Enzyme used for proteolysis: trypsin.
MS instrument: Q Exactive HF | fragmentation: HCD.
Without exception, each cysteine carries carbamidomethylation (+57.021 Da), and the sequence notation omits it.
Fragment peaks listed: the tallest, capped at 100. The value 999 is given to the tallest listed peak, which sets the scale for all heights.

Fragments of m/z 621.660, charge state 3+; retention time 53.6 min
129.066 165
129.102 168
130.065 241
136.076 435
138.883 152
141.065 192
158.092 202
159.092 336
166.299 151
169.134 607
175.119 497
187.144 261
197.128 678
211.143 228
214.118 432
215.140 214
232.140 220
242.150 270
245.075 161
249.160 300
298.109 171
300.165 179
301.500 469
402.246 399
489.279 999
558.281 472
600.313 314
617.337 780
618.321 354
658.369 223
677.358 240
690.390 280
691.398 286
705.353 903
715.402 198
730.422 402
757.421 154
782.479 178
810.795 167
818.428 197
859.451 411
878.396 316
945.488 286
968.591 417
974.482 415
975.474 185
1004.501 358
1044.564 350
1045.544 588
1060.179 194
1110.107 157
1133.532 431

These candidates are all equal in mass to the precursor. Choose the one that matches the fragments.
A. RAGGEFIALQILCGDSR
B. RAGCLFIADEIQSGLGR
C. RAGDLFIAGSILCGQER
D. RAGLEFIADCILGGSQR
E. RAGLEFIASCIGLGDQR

B (RAGCLFIADEIQSGLGR). The matched b and y ions number 1 for A, 14 for B, 1 for C, 4 for D and 1 for E.

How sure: confident
Peak labels: [(129.066, "int. AG"), (158.092, "y1-NH3"), (175.119, "y1"), (232.140, "y2"), (242.150, "int. IQ"), (245.075, "int. DE"), (300.165, "y6-H2O 2+"), (402.246, "y4"), (489.279, "y5"), (558.281, "b5"), (600.313, "y6-NH3"), (617.337, "y6"), (677.358, "a6"), (705.353, "b6"), (730.422, "y7"), (818.428, "b7"), (859.451, "y8"), (974.482, "y9"), (1004.501, "b9"), (1045.544, "y10"), (1133.532, "b10")]